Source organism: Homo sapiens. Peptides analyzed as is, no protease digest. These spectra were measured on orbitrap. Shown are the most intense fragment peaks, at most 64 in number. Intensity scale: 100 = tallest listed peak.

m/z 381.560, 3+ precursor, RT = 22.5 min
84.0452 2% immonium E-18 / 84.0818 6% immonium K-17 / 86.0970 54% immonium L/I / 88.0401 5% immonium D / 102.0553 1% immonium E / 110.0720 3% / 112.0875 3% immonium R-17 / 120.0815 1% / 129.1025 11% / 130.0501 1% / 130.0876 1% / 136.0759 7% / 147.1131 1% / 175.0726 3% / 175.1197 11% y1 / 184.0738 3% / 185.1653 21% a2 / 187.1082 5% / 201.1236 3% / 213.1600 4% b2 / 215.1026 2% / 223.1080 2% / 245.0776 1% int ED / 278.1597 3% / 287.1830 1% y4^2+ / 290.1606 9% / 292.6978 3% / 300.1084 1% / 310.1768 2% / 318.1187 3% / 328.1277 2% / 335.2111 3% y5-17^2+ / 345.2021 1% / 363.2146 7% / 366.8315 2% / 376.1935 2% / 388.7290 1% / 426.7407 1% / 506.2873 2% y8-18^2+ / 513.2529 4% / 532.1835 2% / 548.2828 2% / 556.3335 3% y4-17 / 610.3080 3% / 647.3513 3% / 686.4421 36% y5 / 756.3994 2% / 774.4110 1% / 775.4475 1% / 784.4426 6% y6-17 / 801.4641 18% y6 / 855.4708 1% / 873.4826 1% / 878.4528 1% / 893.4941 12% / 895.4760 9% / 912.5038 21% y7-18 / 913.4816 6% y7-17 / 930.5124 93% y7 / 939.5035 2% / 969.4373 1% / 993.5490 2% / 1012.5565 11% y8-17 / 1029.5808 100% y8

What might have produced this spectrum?
IVEDINKRR
ID confidence: near certain, 99%
Also possible: none